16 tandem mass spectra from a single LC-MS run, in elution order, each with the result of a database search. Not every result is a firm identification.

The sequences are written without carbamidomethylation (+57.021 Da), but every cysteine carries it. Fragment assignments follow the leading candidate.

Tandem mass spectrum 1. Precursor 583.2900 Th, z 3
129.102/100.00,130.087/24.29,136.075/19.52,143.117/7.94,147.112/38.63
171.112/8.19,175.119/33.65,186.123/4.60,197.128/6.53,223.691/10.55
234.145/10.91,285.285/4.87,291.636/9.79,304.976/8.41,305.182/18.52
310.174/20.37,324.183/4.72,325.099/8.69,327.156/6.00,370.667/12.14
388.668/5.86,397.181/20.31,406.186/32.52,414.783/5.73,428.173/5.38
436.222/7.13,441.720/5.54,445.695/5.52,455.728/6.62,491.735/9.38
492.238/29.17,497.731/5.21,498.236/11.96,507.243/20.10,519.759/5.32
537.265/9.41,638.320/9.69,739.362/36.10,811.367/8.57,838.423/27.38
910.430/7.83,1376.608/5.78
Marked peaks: 129.102 is y1-H2O+, 130.087 is y1-NH3+, 143.117 is internal AV-CO, 147.112 is y1+, 171.112 is internal AV, 234.145 is y2+, 291.636 is b5++, 305.182 is y3+, 327.156 is b6++, 370.667 is b7++, 397.181 is b8-H2O++, 406.186 is b8++, 428.173 is b4-NH3+, 436.222 is y4+, 455.728 is b9++, 537.265 is y5+, 638.320 is y6+, 739.362 is y7+, 811.367 is b8+, 838.423 is y8+, 910.430 is b9+
Interpretation: KSN(+0.98)NHASAVVTTTMASK, probability 0.50; KSNN(+0.98)HASAVVTTTMASK, probability 0.45
Too few site-determining ions to place the modification firmly.

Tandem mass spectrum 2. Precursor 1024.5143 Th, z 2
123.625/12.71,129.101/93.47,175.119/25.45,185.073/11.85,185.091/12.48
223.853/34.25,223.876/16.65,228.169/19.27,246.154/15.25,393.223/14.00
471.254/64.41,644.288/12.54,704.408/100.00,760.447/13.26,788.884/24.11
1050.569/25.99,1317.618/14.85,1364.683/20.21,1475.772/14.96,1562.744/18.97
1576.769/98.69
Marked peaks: 175.119 is y1+, 228.169 is b2+, 246.154 is y2+, 393.223 is y3+, 471.254 is b4+, 704.408 is y6+, 788.884 is y14++, 1050.569 is y9+, 1364.683 is y12+, 1576.769 is y14+
Interpretation: VKQDPDQGESMKPLTFAR as its M+1 isotope, probability 0.90
Theoretical neutral mass: 2046.0204 Da
Matched intensity: 61%

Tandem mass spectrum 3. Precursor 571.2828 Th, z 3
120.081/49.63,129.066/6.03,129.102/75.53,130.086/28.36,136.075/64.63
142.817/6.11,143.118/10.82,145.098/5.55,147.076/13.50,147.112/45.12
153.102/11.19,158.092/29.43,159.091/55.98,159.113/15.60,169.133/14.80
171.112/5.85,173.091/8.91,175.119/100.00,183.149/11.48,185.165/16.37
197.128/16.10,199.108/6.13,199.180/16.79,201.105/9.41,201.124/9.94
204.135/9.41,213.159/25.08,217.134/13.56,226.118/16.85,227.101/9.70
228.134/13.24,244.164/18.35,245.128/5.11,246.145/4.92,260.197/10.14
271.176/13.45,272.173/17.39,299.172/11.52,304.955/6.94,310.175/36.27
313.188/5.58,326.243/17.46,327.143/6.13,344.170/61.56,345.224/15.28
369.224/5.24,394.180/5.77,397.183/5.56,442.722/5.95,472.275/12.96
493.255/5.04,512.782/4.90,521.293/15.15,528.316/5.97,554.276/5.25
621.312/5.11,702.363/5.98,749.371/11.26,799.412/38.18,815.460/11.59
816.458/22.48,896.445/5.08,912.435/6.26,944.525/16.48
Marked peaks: 136.075 is imm. Y, 158.092 is y1-NH3+, 175.119 is y1+, 228.134 is b2+, 345.224 is y3+, 493.255 is b4+, 621.312 is b5+, 702.363 is y6+, 749.371 is b6+, 799.412 is y7+, 912.435 is b7+
Interpretation: VQQHQQYPMPELGR as its M+1 isotope, probability 0.99
Theoretical neutral mass: 1709.8308 Da
Matched intensity: 26%

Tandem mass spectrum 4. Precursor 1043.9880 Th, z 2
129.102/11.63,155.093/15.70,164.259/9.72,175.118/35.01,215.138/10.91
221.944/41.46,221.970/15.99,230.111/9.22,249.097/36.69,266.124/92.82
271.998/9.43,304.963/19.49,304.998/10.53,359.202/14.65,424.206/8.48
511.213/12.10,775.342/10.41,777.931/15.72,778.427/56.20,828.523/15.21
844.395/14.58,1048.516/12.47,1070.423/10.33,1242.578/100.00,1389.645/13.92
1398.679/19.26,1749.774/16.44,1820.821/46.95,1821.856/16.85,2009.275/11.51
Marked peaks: 175.118 is y1+, 249.097 is b2-NH3+, 266.124 is b2+, 359.202 is y3+, 844.395 is b8+, 1242.578 is y10+, 1389.645 is y11+
Interpretation: HQASSSVFPWQQENTPSR as its M+1 isotope, probability 0.90
Theoretical neutral mass: 2084.9664 Da
Matched intensity: 43%

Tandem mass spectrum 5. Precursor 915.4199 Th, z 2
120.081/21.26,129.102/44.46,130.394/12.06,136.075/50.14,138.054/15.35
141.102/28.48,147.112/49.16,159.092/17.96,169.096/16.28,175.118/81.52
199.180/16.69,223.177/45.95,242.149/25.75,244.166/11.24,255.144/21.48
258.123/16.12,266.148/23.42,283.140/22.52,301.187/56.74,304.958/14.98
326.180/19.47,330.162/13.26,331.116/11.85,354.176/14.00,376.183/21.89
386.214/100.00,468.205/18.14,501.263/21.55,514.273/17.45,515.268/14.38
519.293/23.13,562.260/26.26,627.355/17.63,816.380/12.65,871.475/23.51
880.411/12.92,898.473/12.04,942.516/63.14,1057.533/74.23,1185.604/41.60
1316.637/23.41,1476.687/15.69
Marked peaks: 141.102 is a2+, 169.096 is b2+, 175.118 is y1+, 242.149 is internal LQ, 255.144 is a4+, 283.140 is b4+, 326.180 is a5+, 354.176 is b5+, 386.214 is y3+, 514.273 is y4+, 627.355 is y5+, 871.475 is y7+, 942.516 is y8+, 1057.533 is y9+, 1185.604 is y10+, 1316.637 is y11+, 1476.687 is y12+
Interpretation: APGGACMQN(+0.98)AMLLQPNR, probability 0.99
Theoretical neutral mass: 1828.8382 Da
Matched intensity: 51%

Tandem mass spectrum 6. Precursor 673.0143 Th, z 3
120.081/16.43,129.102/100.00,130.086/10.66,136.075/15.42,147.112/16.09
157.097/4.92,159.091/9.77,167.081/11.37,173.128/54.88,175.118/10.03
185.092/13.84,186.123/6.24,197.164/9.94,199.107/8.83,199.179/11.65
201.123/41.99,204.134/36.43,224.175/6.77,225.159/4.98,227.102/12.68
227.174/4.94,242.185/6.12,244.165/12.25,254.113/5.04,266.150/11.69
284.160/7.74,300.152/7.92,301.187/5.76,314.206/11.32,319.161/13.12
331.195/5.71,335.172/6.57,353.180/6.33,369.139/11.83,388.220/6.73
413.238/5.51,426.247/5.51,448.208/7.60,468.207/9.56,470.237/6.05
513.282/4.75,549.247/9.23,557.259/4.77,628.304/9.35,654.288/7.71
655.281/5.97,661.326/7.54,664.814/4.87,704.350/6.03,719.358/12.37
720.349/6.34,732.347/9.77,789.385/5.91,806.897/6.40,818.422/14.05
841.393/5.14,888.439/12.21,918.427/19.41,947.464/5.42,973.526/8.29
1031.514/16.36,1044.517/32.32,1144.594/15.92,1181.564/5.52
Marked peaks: 120.081 is imm. F, 129.102 is y1-H2O+, 130.086 is y1-NH3+, 136.075 is imm. Y, 147.112 is y1+, 186.123 is y2-H2O+, 204.134 is y2+, 224.175 is b2-H2O+, 225.159 is b2-NH3+, 242.185 is b2+, 319.161 is y3+, 388.220 is b3-NH3+, 448.208 is y4+, 549.247 is y5+, 719.358 is y7+, 720.349 is y13-NH3++, 806.897 is y15++, 818.422 is y8+, 888.439 is y16++, 947.464 is y9+, 973.526 is b8+, 1044.517 is y10+, 1181.564 is y11+
Interpretation: KLYGVQFHPEVGLTEN(+0.98)GK, probability 0.99
Theoretical neutral mass: 2016.0316 Da
Matched intensity: 45%

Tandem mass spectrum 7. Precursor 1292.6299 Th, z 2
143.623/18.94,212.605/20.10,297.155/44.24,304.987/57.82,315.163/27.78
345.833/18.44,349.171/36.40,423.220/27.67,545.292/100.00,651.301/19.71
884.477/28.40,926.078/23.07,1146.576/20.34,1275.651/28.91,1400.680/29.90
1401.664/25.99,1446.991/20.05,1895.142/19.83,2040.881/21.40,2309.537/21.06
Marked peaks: 297.155 is b3-H2O+, 315.163 is b3+, 349.171 is y3+, 545.292 is y5+, 1400.680 is y13+
Interpretation: VNTVPPLDSMQPGVCQQSVPVSDK as its M+2 isotope, probability 0.60; anything else, probability 0.40

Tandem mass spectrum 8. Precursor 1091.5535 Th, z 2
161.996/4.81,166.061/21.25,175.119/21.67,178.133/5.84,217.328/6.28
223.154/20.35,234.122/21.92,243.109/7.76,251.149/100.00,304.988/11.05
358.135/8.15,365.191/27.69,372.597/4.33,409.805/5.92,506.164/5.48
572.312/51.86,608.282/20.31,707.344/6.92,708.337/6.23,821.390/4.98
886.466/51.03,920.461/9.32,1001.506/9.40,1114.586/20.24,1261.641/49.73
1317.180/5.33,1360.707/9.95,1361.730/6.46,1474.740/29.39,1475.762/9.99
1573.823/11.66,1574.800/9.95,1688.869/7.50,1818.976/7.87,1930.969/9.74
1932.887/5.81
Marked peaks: 175.119 is y1+, 223.154 is a2+, 243.109 is internal NQ, 251.149 is b2+, 358.135 is internal NQD, 365.191 is b3+, 572.312 is y5+, 608.282 is b5+, 707.344 is b6+, 821.390 is b7+, 886.466 is y8+, 920.461 is b8+, 1001.506 is y9+, 1114.586 is y10+, 1261.641 is y11+, 1360.707 is y12+, 1474.740 is y13+, 1573.823 is y14+, 1688.869 is y15+, 1930.969 is y17+
Interpretation: LHNQDVNVFLDSNLPQATR as its M+1 isotope, probability 0.99
Theoretical neutral mass: 2180.0974 Da
Matched intensity: 78%

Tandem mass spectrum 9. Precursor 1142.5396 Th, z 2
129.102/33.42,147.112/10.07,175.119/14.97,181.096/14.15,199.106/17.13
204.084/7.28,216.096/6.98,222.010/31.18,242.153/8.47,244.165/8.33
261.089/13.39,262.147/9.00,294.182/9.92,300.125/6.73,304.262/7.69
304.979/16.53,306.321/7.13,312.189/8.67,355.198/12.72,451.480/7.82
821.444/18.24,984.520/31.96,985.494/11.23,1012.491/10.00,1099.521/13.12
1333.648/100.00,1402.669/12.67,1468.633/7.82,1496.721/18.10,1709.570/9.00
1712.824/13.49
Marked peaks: 175.119 is y1+, 181.096 is internal PT-H2O, 199.106 is internal PT, 216.096 is internal SQ, 261.089 is b2+, 262.147 is y2+, 294.182 is internal PTL-H2O, 312.189 is internal PTL, 821.444 is y7+, 984.520 is y8+, 1099.521 is y9+, 1333.648 is y11+, 1496.721 is y12+
Interpretation: MEPTLSQYPHDYPYSLVSR as its M+1 isotope, probability 0.90
Theoretical neutral mass: 2282.0678 Da
Matched intensity: 55%

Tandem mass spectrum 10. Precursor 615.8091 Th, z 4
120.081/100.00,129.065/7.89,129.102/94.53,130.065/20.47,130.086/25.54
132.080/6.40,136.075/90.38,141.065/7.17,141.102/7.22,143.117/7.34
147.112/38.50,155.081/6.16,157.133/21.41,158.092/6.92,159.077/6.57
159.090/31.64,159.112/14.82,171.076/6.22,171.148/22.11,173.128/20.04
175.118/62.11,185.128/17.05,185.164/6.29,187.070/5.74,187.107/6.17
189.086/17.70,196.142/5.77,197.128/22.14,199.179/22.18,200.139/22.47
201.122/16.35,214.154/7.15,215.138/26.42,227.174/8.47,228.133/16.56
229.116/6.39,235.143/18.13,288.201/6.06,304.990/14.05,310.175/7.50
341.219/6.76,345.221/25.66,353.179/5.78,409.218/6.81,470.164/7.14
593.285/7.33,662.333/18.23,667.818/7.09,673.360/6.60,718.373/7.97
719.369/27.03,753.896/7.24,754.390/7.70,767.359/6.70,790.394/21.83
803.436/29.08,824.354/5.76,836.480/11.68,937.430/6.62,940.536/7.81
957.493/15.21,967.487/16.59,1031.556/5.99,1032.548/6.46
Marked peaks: 157.133 is a2+, 158.092 is y1-NH3+, 175.118 is y1+, 185.128 is b2+, 197.128 is b4-NH3++, 288.201 is y2+, 345.221 is y3+, 719.369 is y7+, 790.394 is y8+, 1032.548 is y10+
Interpretation: ALKPPCDLSMQSVEIAGTTDGIR as its M+1 isotope, probability 0.90
Theoretical neutral mass: 2458.2196 Da
Matched intensity: 19%

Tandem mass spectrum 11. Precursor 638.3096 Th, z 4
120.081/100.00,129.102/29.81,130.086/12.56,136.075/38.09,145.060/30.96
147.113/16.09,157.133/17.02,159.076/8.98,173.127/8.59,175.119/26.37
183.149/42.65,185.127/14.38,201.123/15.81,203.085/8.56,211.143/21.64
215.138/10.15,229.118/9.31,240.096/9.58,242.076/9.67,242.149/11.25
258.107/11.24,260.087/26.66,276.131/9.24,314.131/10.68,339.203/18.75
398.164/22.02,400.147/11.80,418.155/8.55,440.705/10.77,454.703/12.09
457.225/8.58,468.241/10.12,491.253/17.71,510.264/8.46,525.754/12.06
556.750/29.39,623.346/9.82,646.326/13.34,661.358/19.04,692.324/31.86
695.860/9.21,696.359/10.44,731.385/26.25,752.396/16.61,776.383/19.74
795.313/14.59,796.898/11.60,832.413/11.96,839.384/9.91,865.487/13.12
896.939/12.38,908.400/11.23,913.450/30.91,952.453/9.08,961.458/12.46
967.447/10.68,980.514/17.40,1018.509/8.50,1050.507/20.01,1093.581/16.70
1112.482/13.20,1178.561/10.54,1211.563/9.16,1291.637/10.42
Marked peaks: 120.081 is imm. F, 129.102 is y1-H2O+, 130.086 is y1-NH3+, 147.113 is y1+, 240.096 is internal EGA-H2O, 258.107 is internal EGA, 276.131 is b4++, 314.131 is internal PDT, 398.164 is b6++, 454.703 is b7++, 556.750 is b9++, 692.324 is y6+, 795.313 is b6+, 839.384 is y7+, 908.400 is b7+, 967.447 is y9+, 1112.482 is b9+, 1211.563 is b10+
Interpretation: RHPCEDIFGVQLEGAFPDTMTK as its M+2 isotope, probability 0.90
Theoretical neutral mass: 2547.1886 Da
Matched intensity: 34%

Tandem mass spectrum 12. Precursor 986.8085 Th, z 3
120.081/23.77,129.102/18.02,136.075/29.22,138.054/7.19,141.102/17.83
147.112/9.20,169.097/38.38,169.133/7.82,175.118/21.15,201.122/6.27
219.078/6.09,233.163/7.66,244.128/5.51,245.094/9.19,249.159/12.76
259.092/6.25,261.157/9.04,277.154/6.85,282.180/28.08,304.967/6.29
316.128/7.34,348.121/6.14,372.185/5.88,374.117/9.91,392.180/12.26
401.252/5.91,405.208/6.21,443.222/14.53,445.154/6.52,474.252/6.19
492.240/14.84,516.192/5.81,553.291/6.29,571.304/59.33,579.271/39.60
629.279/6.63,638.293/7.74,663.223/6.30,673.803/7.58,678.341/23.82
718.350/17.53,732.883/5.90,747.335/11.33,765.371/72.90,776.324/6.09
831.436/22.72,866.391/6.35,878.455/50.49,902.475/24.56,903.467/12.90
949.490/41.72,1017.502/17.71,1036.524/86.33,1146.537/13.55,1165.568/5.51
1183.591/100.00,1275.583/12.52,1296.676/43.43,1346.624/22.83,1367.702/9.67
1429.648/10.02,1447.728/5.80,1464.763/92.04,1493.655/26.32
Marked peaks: 120.081 is imm. F, 141.102 is internal PA-CO, 169.097 is internal PA, 175.118 is y1+, 201.122 is internal LS, 219.078 is internal AM(+15.99), 233.163 is internal FL-CO, 244.128 is b2+, 245.094 is internal M(+15.99)P, 259.092 is internal EE, 261.157 is internal FL, 282.180 is internal PAL, 348.121 is internal EAM(+15.99), 372.185 is b3+, 374.117 is internal DEE, 405.208 is y3+, 443.222 is b4+, 445.154 is internal ADEE, 492.240 is y4+, 579.271 is y5+, 638.293 is b11++, 678.341 is y6+, 718.350 is b6+, 732.883 is y14++, 747.335 is b13++, 765.371 is y7+, 831.436 is b7+, 878.455 is y8+, 902.475 is b8+, 949.490 is y9+, 1017.502 is b9+, 1036.524 is y10+, 1146.537 is b10+, 1165.568 is y11-H2O+, 1183.591 is y11+, 1275.583 is b11+, 1296.676 is y12+, 1346.624 is b12+, 1367.702 is y13+, 1429.648 is b13-CH4SO+, 1447.728 is y14-NH3+, 1464.763 is y14+, 1493.655 is b13+
Interpretation: KDQAQFLADEEAM(+15.99)PALFSALSVSSTER as its M+1 isotope, probability 0.99
Theoretical neutral mass: 2956.4124 Da
Matched intensity: 80%

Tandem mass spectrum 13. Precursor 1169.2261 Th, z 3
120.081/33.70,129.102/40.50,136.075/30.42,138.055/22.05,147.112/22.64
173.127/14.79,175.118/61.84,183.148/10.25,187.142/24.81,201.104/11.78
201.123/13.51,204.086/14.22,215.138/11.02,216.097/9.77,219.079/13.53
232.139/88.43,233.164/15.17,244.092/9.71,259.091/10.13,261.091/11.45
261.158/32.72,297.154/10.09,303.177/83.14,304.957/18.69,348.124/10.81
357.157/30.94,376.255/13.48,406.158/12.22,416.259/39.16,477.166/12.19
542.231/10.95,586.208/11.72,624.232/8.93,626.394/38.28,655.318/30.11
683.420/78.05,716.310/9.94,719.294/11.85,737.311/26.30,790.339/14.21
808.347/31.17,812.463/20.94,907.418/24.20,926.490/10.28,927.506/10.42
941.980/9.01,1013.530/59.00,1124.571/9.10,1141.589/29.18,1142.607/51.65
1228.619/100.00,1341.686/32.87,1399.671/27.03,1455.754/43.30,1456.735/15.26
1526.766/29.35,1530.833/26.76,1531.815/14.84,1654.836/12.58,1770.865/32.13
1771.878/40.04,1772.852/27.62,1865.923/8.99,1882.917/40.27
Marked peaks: 120.081 is imm. F, 173.127 is internal LS-CO, 175.118 is y1+, 201.123 is internal LS, 216.097 is internal SQ, 219.079 is b2+, 232.139 is y2+, 233.164 is internal FL-CO, 244.092 is internal QD, 259.091 is internal EE, 261.091 is internal ME, 261.158 is internal FL, 303.177 is y3+, 348.124 is b3+, 357.157 is internal PMQ, 406.158 is internal EEF, 416.259 is y4+, 477.166 is b4+, 624.232 is b5+, 626.394 is y6+, 655.318 is internal PMQANL, 683.420 is y7+, 719.294 is b6-H2O+, 737.311 is b6+, 790.339 is b7-H2O+, 808.347 is b7+, 812.463 is y8+, 907.418 is b8+, 926.490 is y9+, 941.980 is y18++, 1013.530 is y10+, 1124.571 is y11-NH3+, 1141.589 is y11+, 1228.619 is y12+, 1341.686 is y13+, 1455.754 is y14+, 1526.766 is y15+, 1654.836 is y16+, 1865.923 is y18-NH3+, 1882.917 is y18+
Interpretation: SMEEFLAVQGSSQDLPMQANLSQSNEGPLLAGR as its M+1 isotope, probability 0.99
Theoretical neutral mass: 3503.6661 Da
Matched intensity: 70%

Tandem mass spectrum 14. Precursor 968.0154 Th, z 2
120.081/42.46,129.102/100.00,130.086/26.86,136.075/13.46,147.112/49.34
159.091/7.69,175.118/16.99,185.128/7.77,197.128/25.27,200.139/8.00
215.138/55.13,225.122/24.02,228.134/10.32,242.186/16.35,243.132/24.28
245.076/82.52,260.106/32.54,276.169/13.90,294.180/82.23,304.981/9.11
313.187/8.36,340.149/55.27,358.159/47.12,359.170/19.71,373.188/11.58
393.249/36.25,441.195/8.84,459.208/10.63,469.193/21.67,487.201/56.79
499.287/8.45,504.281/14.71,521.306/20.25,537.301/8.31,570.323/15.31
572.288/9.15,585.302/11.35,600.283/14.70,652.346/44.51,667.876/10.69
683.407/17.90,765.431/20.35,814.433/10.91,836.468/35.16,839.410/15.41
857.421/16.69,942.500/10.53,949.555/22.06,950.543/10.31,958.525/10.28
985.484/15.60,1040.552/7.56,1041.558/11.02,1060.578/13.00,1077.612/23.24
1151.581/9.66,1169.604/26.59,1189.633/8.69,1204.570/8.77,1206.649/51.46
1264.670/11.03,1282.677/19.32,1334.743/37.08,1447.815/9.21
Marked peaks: 120.081 is imm. F, 129.102 is y1-H2O+, 130.086 is y1-NH3+, 147.112 is y1+, 185.128 is internal LA, 200.139 is internal QV-CO, 215.138 is a2+, 225.122 is b2-H2O+, 228.134 is internal QV, 242.186 is internal LK, 243.132 is b2+, 245.076 is internal DE, 260.106 is internal MQ, 276.169 is y2-H2O+, 294.180 is y2+, 313.187 is internal QLA, 340.149 is b3-H2O+, 358.159 is b3+, 373.188 is internal IMQ, 393.249 is y3+, 459.208 is a4+, 469.193 is b4-H2O+, 487.201 is b4+, 499.287 is internal LKEQ, 504.281 is y4-NH3+, 521.306 is y4+, 572.288 is a5+, 585.302 is b10++, 600.283 is b5+, 652.346 is y5+, 667.876 is y11++, 765.431 is y6+, 836.468 is y7+, 839.410 is b7-H2O+, 857.421 is b7+, 949.555 is y8+, 985.484 is b8+, 1060.578 is y9-NH3+, 1077.612 is y9+, 1151.581 is b10-H2O+, 1169.604 is b10+, 1189.633 is y10-NH3+, 1206.649 is y10+, 1264.670 is b11-H2O+, 1282.677 is b11+, 1334.743 is y11+, 1447.815 is y12+
Interpretation: EIDELKEQLAIMQVFK as its M+1 isotope, probability 0.99
Theoretical neutral mass: 1933.0231 Da
Matched intensity: 86%

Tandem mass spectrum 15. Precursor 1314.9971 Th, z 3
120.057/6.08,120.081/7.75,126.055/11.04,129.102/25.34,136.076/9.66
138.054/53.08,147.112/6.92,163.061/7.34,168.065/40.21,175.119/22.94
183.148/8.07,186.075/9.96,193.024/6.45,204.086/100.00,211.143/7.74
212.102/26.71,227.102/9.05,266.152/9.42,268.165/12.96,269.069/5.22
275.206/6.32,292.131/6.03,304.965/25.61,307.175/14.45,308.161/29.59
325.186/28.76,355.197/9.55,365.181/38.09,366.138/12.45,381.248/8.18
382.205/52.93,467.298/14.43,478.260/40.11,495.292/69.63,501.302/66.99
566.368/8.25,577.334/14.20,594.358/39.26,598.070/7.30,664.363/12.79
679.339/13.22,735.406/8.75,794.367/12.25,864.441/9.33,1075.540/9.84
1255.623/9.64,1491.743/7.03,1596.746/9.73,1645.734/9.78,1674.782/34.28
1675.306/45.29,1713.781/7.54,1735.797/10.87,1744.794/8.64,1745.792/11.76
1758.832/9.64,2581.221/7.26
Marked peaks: 129.102 is y1-H2O+, 136.076 is imm. Y, 147.112 is y1+, 183.148 is internal PL-CO, 211.143 is internal PL, 212.102 is b2+, 227.102 is internal PE, 268.165 is internal PLG, 275.206 is y2+, 307.175 is b3-H2O+, 308.161 is b3-NH3+, 325.186 is b3+, 355.197 is internal PEK, 365.181 is b4-NH3+, 381.248 is internal PLGL, 382.205 is b4+, 467.298 is a5+, 478.260 is b5-NH3+, 495.292 is b5+, 501.302 is y4+, 577.334 is b6-NH3+, 594.358 is b6+, 664.363 is y5+, 735.406 is y6+, 864.441 is y7+, 1075.540 is y9-NH3+, 1255.623 is y10+, 1645.734 is y13+, 1758.832 is y14+, 2581.221 is y22+
Interpretation: NPLGLVPVLENSQGHLVTESVITCEYLDEAYPEKK as its M+1 isotope, probability 0.50; NPLGLVPVLEN(+0.98)SQGHLVTESVITCEYLDEAYPEKK, probability 0.30; NPLGLVPVLENSQ(+0.98)GHLVTESVITCEYLDEAYPEKK, probability 0.10
The extra dalton could be deamidation or an isotope peak.

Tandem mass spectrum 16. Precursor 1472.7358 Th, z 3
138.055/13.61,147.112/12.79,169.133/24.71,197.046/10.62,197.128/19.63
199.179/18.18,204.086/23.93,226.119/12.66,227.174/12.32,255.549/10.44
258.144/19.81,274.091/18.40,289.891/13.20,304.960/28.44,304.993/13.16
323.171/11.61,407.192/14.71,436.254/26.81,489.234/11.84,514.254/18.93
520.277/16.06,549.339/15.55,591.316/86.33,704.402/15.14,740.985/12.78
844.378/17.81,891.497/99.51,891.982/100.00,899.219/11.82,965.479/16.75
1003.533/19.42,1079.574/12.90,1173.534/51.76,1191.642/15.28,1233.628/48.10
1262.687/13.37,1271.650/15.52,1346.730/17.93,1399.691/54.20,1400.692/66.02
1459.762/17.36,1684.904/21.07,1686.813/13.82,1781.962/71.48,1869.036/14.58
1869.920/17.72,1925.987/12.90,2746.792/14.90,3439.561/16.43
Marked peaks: 147.112 is y1+, 169.133 is internal PV-CO, 197.128 is internal PV, 199.179 is a2+, 226.119 is internal QP, 227.174 is b2+, 258.144 is y2-H2O+, 323.171 is internal PPQ, 407.192 is y3+, 436.254 is internal PPQL, 489.234 is internal PVYE, 520.277 is y4+, 549.339 is internal PPQLL, 591.316 is y5+, 704.402 is y6+, 891.497 is y16++, 1003.533 is y9+, 1233.628 is y11+, 1271.650 is b11+, 1346.730 is y12+, 1399.691 is b12+, 1400.692 is b12+ M+1, 1684.904 is y15+, 1781.962 is y16+, 1869.036 is y17+
Interpretation: LLPVYEQGSHFQPSTVEMVDGETSPPQLLTEADLIALMEK as its M+3 isotope, probability 0.90
Theoretical neutral mass: 4412.1808 Da
Matched intensity: 60%

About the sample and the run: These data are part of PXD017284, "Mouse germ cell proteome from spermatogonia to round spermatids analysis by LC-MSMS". The sample analysed here came from Mus musculus. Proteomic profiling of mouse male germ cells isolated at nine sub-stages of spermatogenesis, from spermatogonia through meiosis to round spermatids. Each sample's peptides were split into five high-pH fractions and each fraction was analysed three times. Recorded for this sample: material: male germ cells; fraction: fraction 3. Peptides were produced with trypsin as the protease. Acquired on Q Exactive HF with HCD.